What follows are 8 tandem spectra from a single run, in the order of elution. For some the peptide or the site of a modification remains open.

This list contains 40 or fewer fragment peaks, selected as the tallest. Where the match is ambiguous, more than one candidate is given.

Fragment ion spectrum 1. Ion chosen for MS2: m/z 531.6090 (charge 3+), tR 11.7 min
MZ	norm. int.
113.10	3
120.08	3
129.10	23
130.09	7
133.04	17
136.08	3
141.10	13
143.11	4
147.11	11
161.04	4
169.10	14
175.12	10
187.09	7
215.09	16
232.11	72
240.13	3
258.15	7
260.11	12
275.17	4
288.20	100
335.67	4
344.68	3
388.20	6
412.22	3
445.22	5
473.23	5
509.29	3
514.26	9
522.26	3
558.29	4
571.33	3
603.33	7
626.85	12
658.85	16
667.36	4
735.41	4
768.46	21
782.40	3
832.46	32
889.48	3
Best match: C(+57.02)VQSTK(+57.02)PSLM(+15.99)IQK
Match confidence: 0.75
Competing matches: anything else - 0.25
Fragment matches:
m/z 130.09: y1-NH3
m/z 133.04: a1
m/z 147.11: y1
m/z 232.11: a2
m/z 258.15: y2-NH3
m/z 260.11: b2
m/z 275.17: y2
m/z 473.23: b8++
m/z 509.29: y8++
m/z 571.33: y10-CH4SO++
m/z 603.33: y10++
m/z 658.85: y11-NH3++
m/z 667.36: y11++
m/z 735.41: y6
m/z 768.46: y7-CH4SO
m/z 832.46: y7

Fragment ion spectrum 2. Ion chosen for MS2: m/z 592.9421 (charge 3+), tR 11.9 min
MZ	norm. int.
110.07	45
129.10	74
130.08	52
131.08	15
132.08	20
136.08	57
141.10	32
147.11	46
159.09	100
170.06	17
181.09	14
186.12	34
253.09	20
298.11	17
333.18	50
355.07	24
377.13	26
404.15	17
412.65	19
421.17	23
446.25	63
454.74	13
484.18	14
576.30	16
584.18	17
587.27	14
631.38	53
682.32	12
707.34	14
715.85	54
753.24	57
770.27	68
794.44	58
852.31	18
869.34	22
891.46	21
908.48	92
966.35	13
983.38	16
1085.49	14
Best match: WC(+57.02)HDNGVNYK(+57.02)IGEK
Match confidence: 0.75
Competing matches: anything else - 0.25
Fragment matches:
m/z 110.07: Imm-H
m/z 136.08: Imm-Y
m/z 147.11: y1
m/z 159.09: Imm-W
m/z 253.09: internal HD
m/z 333.18: y3
m/z 377.13: b6-NH3++
m/z 587.27: precursor-NH3+++
m/z 631.38: y5
m/z 707.34: y12-NH3++
m/z 715.85: y12++
m/z 753.24: b6-NH3
m/z 770.27: b6
m/z 794.44: y6
m/z 852.31: b7-NH3
m/z 869.34: b7
m/z 891.46: y7-NH3
m/z 908.48: y7
m/z 966.35: b8-NH3
m/z 983.38: b8

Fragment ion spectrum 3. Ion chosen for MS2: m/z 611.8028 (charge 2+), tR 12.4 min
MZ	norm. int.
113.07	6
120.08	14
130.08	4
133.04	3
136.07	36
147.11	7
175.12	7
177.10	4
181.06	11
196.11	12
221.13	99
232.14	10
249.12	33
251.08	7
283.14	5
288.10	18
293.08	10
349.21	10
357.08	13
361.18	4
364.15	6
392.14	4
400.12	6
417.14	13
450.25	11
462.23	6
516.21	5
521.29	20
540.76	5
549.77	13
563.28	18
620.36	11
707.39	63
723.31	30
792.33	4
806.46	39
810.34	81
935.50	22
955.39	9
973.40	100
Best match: (+26.02)-NM(+15.99)EVSVATTTK
Match confidence: 0.90
Fragment matches:
m/z 113.07: a1
m/z 147.11: y1
m/z 288.10: b2
m/z 349.21: y3
m/z 400.12: b3-NH3
m/z 417.14: b3
m/z 450.25: y4
m/z 516.21: b4
m/z 521.29: y5
m/z 620.36: y6
m/z 707.39: y7
m/z 806.46: y8
m/z 935.50: y9

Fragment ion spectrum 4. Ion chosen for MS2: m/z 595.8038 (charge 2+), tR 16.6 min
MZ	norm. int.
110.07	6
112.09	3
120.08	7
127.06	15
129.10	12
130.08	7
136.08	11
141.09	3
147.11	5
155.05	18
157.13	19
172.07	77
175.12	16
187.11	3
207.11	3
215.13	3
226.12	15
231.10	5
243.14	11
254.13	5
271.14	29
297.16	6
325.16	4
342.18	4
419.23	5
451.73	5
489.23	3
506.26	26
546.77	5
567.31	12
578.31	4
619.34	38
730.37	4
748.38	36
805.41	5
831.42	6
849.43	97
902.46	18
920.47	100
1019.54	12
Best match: GNVATEISTE(+14.02)R
Match confidence: 0.90
Fragment matches:
m/z 112.09: Imm-R-NH3
m/z 172.07: b2
m/z 175.12: y1
m/z 231.10: internal TE
m/z 271.14: b3
m/z 342.18: b4
m/z 419.23: y3
m/z 451.73: y8-H2O++
m/z 489.23: y4-NH3
m/z 506.26: y4
m/z 619.34: y5
m/z 730.37: y6-H2O
m/z 748.38: y6
m/z 831.42: y7-H2O
m/z 849.43: y7
m/z 902.46: y8-H2O
m/z 920.47: y8
m/z 1019.54: y9

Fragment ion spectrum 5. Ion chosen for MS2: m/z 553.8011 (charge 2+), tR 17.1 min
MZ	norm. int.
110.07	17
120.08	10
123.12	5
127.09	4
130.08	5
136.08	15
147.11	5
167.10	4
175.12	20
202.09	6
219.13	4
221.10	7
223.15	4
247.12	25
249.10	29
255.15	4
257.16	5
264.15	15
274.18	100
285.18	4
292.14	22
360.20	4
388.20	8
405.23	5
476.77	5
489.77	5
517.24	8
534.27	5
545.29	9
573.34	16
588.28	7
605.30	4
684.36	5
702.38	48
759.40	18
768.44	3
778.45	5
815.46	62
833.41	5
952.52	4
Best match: (+26.02)-QHIEAIDVR
Match confidence: 0.90
Fragment matches:
m/z 110.07: Imm-H
m/z 127.09: a1
m/z 175.12: y1
m/z 257.16: y2-NH3
m/z 264.15: a2
m/z 274.18: y2
m/z 292.14: b2
m/z 388.20: b3-NH3
m/z 405.23: b3
m/z 476.77: y8++
m/z 517.24: b4-NH3
m/z 534.27: b4
m/z 545.29: precursor-NH3++
m/z 573.34: y5
m/z 588.28: b5-NH3
m/z 605.30: b5
m/z 684.36: y6-H2O
m/z 702.38: y6
m/z 815.46: y7
m/z 833.41: b7
m/z 952.52: y8

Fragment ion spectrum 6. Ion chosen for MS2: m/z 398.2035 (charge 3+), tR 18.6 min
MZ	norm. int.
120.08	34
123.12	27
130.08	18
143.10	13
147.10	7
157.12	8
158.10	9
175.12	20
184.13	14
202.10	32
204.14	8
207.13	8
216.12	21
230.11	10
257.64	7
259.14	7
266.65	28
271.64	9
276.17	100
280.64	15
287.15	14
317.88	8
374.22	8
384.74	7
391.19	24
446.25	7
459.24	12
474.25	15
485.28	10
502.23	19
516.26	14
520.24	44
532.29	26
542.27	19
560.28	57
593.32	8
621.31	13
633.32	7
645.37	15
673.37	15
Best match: (+26.02)-FRETLEDTR
Match confidence: 0.85
Competing matches: anything else - 0.15
Fragment matches:
m/z 120.08: Imm-F
m/z 175.12: y1
m/z 259.14: y2-NH3
m/z 271.64: b4-H2O++
m/z 276.17: y2
m/z 280.64: b4++
m/z 391.19: y3
m/z 459.24: b3
m/z 502.23: y4-H2O
m/z 520.24: y4
m/z 532.29: a4
m/z 542.27: b4-H2O
m/z 560.28: b4
m/z 633.32: y5
m/z 645.37: a5
m/z 673.37: b5

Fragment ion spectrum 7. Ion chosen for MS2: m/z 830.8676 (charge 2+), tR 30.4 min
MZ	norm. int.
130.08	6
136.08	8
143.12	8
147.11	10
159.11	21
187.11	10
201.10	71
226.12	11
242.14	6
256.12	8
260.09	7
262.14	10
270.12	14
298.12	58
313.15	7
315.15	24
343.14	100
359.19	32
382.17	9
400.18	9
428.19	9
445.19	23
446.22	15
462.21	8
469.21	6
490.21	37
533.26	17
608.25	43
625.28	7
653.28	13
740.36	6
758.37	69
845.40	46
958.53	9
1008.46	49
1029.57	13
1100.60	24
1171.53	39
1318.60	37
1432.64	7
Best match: (+42.01)-WNFYYSPQSSPDK
Match confidence: 0.90
Fragment matches:
m/z 136.08: Imm-Y
m/z 147.11: y1
m/z 201.10: a1
m/z 226.12: internal PQ
m/z 313.15: internal SPQ
m/z 315.15: a2
m/z 343.14: b2
m/z 359.19: y3
m/z 400.18: internal SPQS
m/z 446.22: y4
m/z 462.21: a3
m/z 490.21: b3
m/z 533.26: y5
m/z 625.28: a4
m/z 653.28: b4
m/z 740.36: y7-H2O
m/z 758.37: y7
m/z 845.40: y8
m/z 1008.46: y9
m/z 1171.53: y10
m/z 1318.60: y11
m/z 1432.64: y12

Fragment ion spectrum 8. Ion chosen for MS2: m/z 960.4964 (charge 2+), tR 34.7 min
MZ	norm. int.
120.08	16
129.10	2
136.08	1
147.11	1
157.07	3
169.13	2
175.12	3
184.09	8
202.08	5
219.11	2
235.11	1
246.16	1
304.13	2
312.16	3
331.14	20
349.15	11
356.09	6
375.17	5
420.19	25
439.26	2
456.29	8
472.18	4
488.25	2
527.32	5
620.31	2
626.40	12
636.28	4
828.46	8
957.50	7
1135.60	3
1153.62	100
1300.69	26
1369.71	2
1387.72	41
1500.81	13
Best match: (+57.02)-GSFALSFPVESDVAPIAR
Match confidence: 0.70
Competing matches: anything else - 0.30
Fragment matches:
m/z 120.08: Imm-F
m/z 175.12: y1
m/z 202.08: b2
m/z 219.11: internal FA
m/z 235.11: internal SF
m/z 246.16: y2
m/z 331.14: b3-H2O
m/z 349.15: b3
m/z 420.19: b4
m/z 456.29: y4
m/z 620.31: b6
m/z 626.40: y6
m/z 828.46: y8
m/z 957.50: y9
m/z 1135.60: y11-H2O
m/z 1153.62: y11
m/z 1300.69: y12
m/z 1369.71: y13-H2O
m/z 1387.72: y13
m/z 1500.81: y14

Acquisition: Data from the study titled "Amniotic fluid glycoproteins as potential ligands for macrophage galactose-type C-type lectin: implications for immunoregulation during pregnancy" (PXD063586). The sample under study is from Homo sapiens. Sample details: material: amniotic fluid. enzyme=trypsin. The mass spectrometer used for acquisition was Orbitrap Exploris 480.